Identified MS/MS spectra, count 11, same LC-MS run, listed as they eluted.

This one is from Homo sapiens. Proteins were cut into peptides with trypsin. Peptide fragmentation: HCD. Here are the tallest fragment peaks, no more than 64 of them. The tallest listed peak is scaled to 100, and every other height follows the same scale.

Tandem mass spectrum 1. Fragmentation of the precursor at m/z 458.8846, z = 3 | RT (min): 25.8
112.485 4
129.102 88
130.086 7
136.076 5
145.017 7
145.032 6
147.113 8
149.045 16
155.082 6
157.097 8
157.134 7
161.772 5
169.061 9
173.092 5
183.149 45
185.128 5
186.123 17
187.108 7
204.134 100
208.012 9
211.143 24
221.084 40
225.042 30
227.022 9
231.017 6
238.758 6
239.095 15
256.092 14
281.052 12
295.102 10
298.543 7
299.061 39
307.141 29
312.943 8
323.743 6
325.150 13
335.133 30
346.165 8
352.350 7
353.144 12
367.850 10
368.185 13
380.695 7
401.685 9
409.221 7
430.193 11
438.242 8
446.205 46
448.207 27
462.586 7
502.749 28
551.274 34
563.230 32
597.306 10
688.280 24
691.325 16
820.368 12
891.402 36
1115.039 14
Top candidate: EGSPLAEKDEN[Deamidated]GK, almost certain, 99%
Bond coverage: 9 of 12
Neutral mass: 1373.632 Da
Order not fixed by the main ion series: E1-S3, E10-N11
Peak identities:
129.102 y1-H2O
130.086 y1-NH3
147.113 y1
157.134 internal LA-CO
169.061 b2-H2O
183.149 internal PL-CO
185.128 internal LA
186.123 y2-H2O
187.108 y2-NH3
204.134 y2
211.143 internal PL
256.092 b3-H2O
346.165 y6++
353.144 b4-H2O
367.850 y10+++
368.185 y10+++ isotope
401.685 y7-H2O++
430.193 y4-H2O
446.205 y8++
448.207 y4
502.749 y9++
551.274 y10++
563.230 y5
691.325 y6
820.368 y7
891.402 y8

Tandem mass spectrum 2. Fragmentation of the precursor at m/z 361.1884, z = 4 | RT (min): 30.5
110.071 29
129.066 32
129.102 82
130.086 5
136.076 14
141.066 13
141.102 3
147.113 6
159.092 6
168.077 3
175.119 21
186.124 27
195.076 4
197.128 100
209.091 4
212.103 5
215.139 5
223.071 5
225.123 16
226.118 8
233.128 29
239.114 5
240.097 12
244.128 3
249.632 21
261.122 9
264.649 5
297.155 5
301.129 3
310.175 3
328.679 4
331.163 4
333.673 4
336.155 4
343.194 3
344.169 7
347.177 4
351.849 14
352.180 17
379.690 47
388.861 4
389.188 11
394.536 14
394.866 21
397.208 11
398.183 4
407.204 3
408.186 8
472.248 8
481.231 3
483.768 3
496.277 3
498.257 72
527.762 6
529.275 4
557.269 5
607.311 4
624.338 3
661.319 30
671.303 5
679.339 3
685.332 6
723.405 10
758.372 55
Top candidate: ELQQGKPYHWR, almost certain, 99%
Bond coverage: 5 of 10
Neutral mass: 1440.724 Da
Order not fixed by the main ion series: E1-Q4, G5-K6, H9-W10
Peak identities:
110.071 immonium H
136.076 immonium Y
159.092 immonium W
175.119 y1
215.139 a2
225.123 b2-H2O
249.632 y3++
331.163 y4++
343.194 a3
344.169 y2-NH3
379.690 y5++
398.183 internal PYH
472.248 y7++
498.257 y3
527.762 y8-NH3++
661.319 y4
758.372 y5

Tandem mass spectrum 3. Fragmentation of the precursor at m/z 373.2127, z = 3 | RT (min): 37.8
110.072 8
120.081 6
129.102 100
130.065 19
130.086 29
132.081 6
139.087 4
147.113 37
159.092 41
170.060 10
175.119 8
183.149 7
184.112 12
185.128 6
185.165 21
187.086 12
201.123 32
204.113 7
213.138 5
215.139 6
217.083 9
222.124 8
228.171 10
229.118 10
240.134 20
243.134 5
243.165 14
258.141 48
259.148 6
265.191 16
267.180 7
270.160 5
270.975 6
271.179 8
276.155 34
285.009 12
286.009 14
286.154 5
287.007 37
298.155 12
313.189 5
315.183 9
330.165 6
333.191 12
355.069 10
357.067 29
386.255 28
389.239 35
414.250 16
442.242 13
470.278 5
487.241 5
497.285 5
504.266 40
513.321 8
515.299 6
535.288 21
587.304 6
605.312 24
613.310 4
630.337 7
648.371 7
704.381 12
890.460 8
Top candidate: VKWVTDIEK, almost certain, 99%
Bond coverage: 7 of 8
Neutral mass: 1116.616 Da
Order not fixed by the main ion series: V1-K2
Peak identities:
129.102 y1-H2O
130.086 y1-NH3
147.113 y1
159.092 immonium W
228.171 b2
258.141 y2-H2O
276.155 y2
330.165 internal TDI
386.255 a3
389.239 y3
414.250 b3
487.241 y4-NH3
504.266 y4
513.321 b4
515.299 internal KWVT
587.304 y5-H2O
605.312 y5
704.381 y6
890.460 y7

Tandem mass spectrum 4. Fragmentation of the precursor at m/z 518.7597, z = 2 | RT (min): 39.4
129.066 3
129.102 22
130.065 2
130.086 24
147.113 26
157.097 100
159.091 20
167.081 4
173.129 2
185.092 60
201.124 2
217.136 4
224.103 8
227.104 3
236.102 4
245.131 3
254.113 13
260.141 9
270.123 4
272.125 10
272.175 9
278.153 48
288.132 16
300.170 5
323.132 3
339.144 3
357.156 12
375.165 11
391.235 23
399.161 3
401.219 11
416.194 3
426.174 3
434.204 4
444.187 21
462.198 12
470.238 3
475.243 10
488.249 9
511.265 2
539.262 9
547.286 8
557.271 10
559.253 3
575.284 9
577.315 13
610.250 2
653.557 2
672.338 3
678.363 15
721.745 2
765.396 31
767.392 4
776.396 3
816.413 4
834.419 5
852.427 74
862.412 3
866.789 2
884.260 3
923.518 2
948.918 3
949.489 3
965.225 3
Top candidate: SPSSTWIMK, almost certain, 99%
Bond coverage: 8 of 8
Neutral mass: 1035.505 Da
Order not fixed by the main ion series: none
Peak identities:
129.102 y1-H2O
130.086 y1-NH3
147.113 y1
157.097 a2
159.091 immonium W
167.081 b2-H2O
185.092 b2
217.136 internal IM-CO
245.131 internal IM
254.113 b3-H2O
260.141 y2-H2O
270.123 internal TW-H2O
272.125 b3
272.175 internal WI-CO
278.153 y2
288.132 internal TW
300.170 internal WI
357.156 internal STW-H2O
375.165 internal STW
391.235 y3
401.219 internal TWI
462.198 internal SSTW
475.243 y8++
488.249 internal STWI
559.253 internal PSSTW
577.315 y4
672.338 internal PSSTWI
678.363 y5
765.396 y6
834.419 y7-H2O
852.427 y7
949.489 y8

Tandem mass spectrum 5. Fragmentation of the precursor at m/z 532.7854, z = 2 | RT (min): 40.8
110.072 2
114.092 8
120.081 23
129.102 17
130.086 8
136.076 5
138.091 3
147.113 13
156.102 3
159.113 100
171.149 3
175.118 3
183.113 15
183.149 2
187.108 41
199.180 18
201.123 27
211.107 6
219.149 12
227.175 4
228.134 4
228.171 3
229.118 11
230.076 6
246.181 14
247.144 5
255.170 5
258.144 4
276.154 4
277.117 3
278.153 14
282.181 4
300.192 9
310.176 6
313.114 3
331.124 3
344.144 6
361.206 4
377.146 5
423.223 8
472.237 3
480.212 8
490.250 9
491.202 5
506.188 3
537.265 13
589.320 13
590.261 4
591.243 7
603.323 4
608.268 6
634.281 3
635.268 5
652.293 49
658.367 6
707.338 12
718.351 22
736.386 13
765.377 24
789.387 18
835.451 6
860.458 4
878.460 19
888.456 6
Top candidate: SVLIN[Deamidated]NFEK, highly likely, 95%
Bond coverage: 7 of 8
Neutral mass: 1063.556 Da
Order not fixed by the main ion series: S1-V2
Peak identities:
120.081 immonium F
129.102 y1-H2O
130.086 y1-NH3
147.113 y1
159.113 a2
187.108 b2
199.180 internal LI-CO
201.123 internal IN[Deamidated]-CO
227.175 internal LI
229.118 internal IN[Deamidated]
230.076 internal N[Deamidated]N
258.144 y2-H2O
276.154 y2
277.117 internal FE
282.181 b3-H2O
300.192 b3
377.146 internal N[Deamidated]NF
423.223 y3
506.188 internal N[Deamidated]NFE
537.265 y4
634.281 y5-H2O
635.268 y5-NH3
652.293 y5
765.377 y6
860.458 y7-H2O
878.460 y7

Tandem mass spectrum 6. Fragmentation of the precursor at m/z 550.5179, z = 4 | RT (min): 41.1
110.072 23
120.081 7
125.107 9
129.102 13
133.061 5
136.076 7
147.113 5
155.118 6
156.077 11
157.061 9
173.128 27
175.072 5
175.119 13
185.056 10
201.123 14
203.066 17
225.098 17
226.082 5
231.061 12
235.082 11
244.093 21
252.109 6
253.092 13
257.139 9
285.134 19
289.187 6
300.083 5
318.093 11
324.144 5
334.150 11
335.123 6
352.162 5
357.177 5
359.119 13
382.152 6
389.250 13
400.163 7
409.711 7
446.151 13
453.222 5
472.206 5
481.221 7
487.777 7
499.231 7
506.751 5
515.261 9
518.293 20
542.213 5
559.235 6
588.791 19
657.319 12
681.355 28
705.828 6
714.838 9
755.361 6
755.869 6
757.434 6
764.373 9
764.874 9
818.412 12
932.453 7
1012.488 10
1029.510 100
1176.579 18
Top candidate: LSDDQIVN[Deamidated]HFPNHYELTR, almost certain, 99%
Bond coverage: 13 of 17
Neutral mass: 2198.042 Da
Order not fixed by the main ion series: L1-S2, D3-Q5, L16-T17
Peak identities:
110.072 immonium H
120.081 immonium F
136.076 immonium Y
173.128 a2
175.072 internal SD-CO
175.119 y1
185.056 internal SD-H2O
201.123 b2
203.066 internal SD
225.098 internal N[Deamidated]H-CO
231.061 internal DD
244.093 internal DQ
252.109 internal NH
253.092 internal N[Deamidated]H
257.139 internal HF-CO
285.134 internal HF
300.083 internal SDD-H2O
318.093 internal SDD
352.162 internal VN[Deamidated]H
357.177 internal DQI
359.119 internal DDQ
389.250 y3
400.163 internal N[Deamidated]HF
409.711 y6++
446.151 internal SDDQ
472.206 internal DDQI
499.231 internal VN[Deamidated]HF
506.751 y8-NH3++
515.261 y8++
518.293 y4
542.213 b5-NH3
559.235 b5
588.791 y9++
657.319 y10++
681.355 y5
705.828 y11-H2O++
714.838 y11++
755.361 y12-H2O++
755.869 y12-H2O++ isotope
764.373 y12++
764.874 y12++ isotope
818.412 y6
932.453 y7
1012.488 y8-NH3
1029.510 y8
1176.579 y9

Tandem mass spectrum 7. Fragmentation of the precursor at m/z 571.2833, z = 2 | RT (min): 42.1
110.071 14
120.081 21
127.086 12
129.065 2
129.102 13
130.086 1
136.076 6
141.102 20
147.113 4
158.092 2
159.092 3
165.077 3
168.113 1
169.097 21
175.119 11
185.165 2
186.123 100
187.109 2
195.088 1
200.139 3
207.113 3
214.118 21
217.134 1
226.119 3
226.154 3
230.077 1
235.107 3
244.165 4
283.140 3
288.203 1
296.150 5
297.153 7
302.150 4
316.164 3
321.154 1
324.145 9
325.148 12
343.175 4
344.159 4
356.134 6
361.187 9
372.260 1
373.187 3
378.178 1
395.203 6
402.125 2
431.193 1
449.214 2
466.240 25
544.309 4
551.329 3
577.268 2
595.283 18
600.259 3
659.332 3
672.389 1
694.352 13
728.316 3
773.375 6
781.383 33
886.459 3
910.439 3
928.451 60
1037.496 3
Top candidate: NVFSVEAGYR, almost certain, 99%
Bond coverage: 7 of 9
Neutral mass: 1140.552 Da
Order not fixed by the main ion series: N1-V2, G8-Y9
Peak identities:
120.081 immonium F
129.065 internal AG
136.076 immonium Y
158.092 y1-NH3
169.097 internal SV-H2O
175.119 y1
186.123 a2
187.109 internal SV
207.113 internal FS-CO
214.118 b2
235.107 internal FS
321.154 y2-NH3
343.175 b3-H2O
344.159 b3-NH3
361.187 b3
378.178 y3-NH3
395.203 y3
431.193 b4-NH3
449.214 y4-NH3
466.240 y4
577.268 y5-H2O
595.283 y5
694.352 y6
781.383 y7
910.439 y8-H2O
928.451 y8

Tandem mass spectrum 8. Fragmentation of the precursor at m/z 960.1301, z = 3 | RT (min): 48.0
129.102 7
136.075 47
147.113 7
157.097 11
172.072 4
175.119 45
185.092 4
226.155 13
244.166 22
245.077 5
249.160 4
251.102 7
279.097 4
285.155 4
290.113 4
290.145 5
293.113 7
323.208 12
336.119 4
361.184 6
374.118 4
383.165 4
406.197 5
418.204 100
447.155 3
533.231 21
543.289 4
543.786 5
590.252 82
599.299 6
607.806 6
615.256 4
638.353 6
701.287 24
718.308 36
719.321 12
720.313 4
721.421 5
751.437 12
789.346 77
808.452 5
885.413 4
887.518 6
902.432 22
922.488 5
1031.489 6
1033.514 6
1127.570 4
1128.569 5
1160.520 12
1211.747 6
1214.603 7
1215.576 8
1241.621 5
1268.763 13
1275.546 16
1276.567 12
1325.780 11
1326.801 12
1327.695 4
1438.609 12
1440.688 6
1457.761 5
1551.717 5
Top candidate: SPPKEVLGNYEILYDEELAQGDGADR, almost certain, 99%
Bond coverage: 21 of 25
Neutral mass: 2877.368 Da
Order not fixed by the main ion series: S1-P2, P3-V6
Peak identities:
136.075 immonium Y
157.097 a2
172.072 internal GN
175.119 y1
185.092 b2
226.155 internal PK
245.077 internal DE
251.102 internal YD-CO
279.097 internal YD
285.155 internal LGN
290.145 y2
293.113 internal YE
323.208 internal PPK
361.184 y3
374.118 internal DEE
406.197 internal YEI
418.204 y4
533.231 y5
543.289 b10++
543.786 b10++ isotope
590.252 y6
599.299 b11-NH3++
607.806 b11++
638.353 b6
701.287 y7-NH3
718.308 y7
751.437 b7
789.346 y8
808.452 b8
885.413 y9-NH3
902.432 y9
922.488 b9
1031.489 y10
1160.520 y11
1214.603 b11
1275.546 y12
1327.695 b12
1438.609 y13
1551.717 y14

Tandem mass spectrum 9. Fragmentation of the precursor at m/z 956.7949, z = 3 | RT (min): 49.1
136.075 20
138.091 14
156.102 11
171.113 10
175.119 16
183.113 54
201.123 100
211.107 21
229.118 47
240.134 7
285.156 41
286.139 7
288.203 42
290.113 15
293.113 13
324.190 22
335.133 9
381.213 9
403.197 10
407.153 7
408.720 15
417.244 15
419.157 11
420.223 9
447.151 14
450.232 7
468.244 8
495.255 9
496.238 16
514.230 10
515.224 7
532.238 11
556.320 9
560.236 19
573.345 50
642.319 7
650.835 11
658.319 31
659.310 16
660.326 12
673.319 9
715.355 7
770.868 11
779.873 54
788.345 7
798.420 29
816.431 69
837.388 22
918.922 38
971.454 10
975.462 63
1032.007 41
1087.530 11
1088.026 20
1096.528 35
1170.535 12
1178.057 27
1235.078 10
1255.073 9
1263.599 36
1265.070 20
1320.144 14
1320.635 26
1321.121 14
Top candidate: EVLGNYEILYDEELAQGDGADRELR as its M+1 isotope, highly likely, 90%
Bond coverage: 17 of 24
Neutral mass: 2867.363 Da (M+1 peak)
Order not fixed by the main ion series: E1-V2, L14-D18, G19-D21
Peak identities:
136.075 immonium Y
171.113 internal LG
175.119 y1
201.123 a2
211.107 b2-H2O
229.118 b2
285.156 internal LGN
288.203 y2
293.113 internal YE
324.190 b3-H2O
335.133 internal GNY
381.213 b4-H2O
407.153 internal NYE
408.720 y7++
417.244 y3
495.255 b5-H2O
496.238 b5-NH3
556.320 y4-NH3
573.345 y4
642.319 y12-NH3++
650.835 y12++
658.319 b6-H2O
715.355 y13++
770.868 y14-H2O++
779.873 y14++
788.345 b7-NH3
798.420 y7-H2O
816.431 y7
837.388 y15++
918.922 y16++
971.454 y9-NH3
975.462 y17++
1032.007 y18++
1087.530 y19-H2O++
1088.026 y19-H2O++ isotope
1096.528 y19++
1178.057 y20++
1235.078 y21++
1255.073 y22-NH3++
1263.599 y22++

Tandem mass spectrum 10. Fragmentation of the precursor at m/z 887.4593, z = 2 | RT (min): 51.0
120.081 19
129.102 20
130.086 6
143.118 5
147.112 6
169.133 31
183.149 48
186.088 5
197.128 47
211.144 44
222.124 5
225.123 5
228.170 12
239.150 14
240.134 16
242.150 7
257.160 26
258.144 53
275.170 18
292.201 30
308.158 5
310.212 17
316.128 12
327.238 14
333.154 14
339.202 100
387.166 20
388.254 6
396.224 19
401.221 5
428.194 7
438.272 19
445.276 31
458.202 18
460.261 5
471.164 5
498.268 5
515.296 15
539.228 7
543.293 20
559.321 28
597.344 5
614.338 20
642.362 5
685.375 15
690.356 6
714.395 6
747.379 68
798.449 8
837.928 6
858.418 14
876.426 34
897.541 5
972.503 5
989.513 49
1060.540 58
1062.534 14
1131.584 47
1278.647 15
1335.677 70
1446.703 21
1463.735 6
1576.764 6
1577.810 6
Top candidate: VPLQGFAALEGMNGIQK as its M+1 isotope, highly likely, 85%; else VPLQ[Deamidated]GFAALEGMNGIQK, less likely, 5%
Bond coverage: 15 of 16
Neutral mass: 1772.904 Da (M+1 peak)
Order not fixed by the main ion series: V1-P2
Peak identities (first sequence):
120.081 immonium F
129.102 y1-H2O
130.086 y1-NH3
147.112 y1
169.133 a2
183.149 internal PL-CO
186.088 internal QG
197.128 b2
211.144 internal PL
242.150 internal LQ
257.160 y2-H2O
258.144 y2-NH3
275.170 y2
292.201 b3-H2O
310.212 b3
333.154 internal QGF
339.202 internal PLQ
388.254 y3
396.224 internal PLQG
438.272 b4
445.276 y4
543.293 internal PLQGF
559.321 y5
642.362 b6
690.356 y6
747.379 y7
858.418 y8-H2O
876.426 y8
989.513 y9
1060.540 y10
1131.584 y11
1278.647 y12
1335.677 y13
1446.703 y14-NH3
1463.735 y14

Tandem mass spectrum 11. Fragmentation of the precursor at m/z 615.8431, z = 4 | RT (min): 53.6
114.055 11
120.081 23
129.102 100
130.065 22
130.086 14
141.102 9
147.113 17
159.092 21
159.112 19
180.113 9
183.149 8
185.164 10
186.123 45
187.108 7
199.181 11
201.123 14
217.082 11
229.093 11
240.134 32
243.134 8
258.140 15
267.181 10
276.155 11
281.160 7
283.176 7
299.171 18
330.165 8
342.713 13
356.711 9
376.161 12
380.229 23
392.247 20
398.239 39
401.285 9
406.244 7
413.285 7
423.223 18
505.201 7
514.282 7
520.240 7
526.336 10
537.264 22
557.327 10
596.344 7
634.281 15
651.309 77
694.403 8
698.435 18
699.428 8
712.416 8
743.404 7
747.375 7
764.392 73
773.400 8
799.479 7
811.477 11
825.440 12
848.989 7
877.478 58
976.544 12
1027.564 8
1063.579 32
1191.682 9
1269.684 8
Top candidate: [Acetyl]-AGKVKWVTDIEKSVLINNFEK, almost certain, 99%
Bond coverage: 17 of 20
Neutral mass: 2459.343 Da
Order not fixed by the main ion series: G2-K3, T8-D9, I10-E11
Peak identities:
114.055 b1
120.081 immonium F
129.102 y1-H2O
130.086 y1-NH3
147.113 y1
159.092 immonium W
159.112 internal SV-CO
186.123 internal GK
187.108 internal SV
201.123 internal VT
217.082 internal TD
229.093 internal NN
243.134 internal IE
276.155 y2
281.160 b3-H2O
299.171 b3
330.165 internal TDI
356.711 b6++
376.161 internal NNF
380.229 b4-H2O
398.239 b4
406.244 b7++
413.285 internal GKVK
423.223 y3
505.201 internal NNFE
514.282 b9++
520.240 y4-NH3
526.336 b5
537.264 y4
596.344 y10++
634.281 y5-NH3
651.309 y5
694.403 b6-H2O
712.416 b6
747.375 y6-NH3
764.392 y6
811.477 b7
825.440 y14++
848.989 b15++
877.478 y7
976.544 y8
1027.564 b9
1063.579 y9
1191.682 y10
1269.684 b11